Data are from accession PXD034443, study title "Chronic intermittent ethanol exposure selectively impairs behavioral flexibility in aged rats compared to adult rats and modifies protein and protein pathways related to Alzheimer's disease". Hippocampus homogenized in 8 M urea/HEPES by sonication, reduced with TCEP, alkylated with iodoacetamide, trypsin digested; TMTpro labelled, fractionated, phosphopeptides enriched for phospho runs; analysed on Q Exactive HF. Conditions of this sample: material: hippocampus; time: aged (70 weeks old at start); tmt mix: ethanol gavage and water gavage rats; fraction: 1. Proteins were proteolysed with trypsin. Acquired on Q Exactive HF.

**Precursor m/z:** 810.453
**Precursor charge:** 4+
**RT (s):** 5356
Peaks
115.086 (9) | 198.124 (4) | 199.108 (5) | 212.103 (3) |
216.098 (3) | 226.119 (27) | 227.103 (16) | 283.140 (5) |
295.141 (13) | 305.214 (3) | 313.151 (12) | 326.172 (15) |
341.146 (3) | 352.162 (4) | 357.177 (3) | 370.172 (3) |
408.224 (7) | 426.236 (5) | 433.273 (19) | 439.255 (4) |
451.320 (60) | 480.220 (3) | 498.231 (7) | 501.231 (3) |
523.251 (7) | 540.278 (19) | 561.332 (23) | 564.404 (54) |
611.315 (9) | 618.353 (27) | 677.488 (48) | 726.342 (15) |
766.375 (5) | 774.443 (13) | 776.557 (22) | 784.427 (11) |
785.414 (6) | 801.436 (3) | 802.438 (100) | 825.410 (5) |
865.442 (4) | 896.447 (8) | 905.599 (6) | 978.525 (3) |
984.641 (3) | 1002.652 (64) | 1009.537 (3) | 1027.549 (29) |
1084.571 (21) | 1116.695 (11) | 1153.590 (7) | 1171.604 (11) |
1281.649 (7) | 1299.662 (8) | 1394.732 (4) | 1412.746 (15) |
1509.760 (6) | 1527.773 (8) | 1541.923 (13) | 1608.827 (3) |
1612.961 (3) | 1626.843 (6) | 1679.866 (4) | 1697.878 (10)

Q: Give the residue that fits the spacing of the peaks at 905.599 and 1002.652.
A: Measured gap 97.053 versus residue mass 97.053: a match to proline (P).

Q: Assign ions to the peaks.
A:
451.32	y1
564.40	y2
677.49	y3
776.56	y4
905.60	y5
1002.65	y6
1116.70	y7
1541.92	y11
1612.96	y12
433.27	b1
561.33	b2
618.35	b3
802.44	b5
1027.55	b7
1084.57	b8
1171.60	b9
1299.66	b10
1412.75	b11
1527.77	b12
1626.84	b13
1697.88	b14
984.64	y6-H2O
784.43	b5-H2O
785.41	b5-NH3
1009.54	b7-H2O
1153.59	b9-H2O
1281.65	b10-H2O
1394.73	b11-H2O
1509.76	b12-H2O
1608.83	b13-H2O
1679.87	b14-H2O
774.44	a5
198.12	internal-PQ-CO
199.11	internal-PE-CO
212.10	internal-NP
216.10	internal-SQ
226.12	internal-PQ
227.10	internal-PE
283.14	internal-QGP
295.14	internal-SPQ-H2O
313.15	internal-SPQ
326.17	internal-PEV
341.15	internal-NPE
357.18	internal-QLD
370.17	internal-QGPS
426.24	internal-PQSL
439.26	internal-PEVL
498.23	internal-PQGSQ
540.28	internal-PQSLN
611.32	internal-PQGSQL
305.21	tag ion

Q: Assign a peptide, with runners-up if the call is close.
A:
- [+304.2071]-QQGPSPQGSQLDVAPQSLNPEVLLK[+304.2071], 0.99

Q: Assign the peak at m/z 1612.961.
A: At m/z 1612.961: y12, corresponding to the last 12 residues (APQSLNPEVLLK), charge 1+.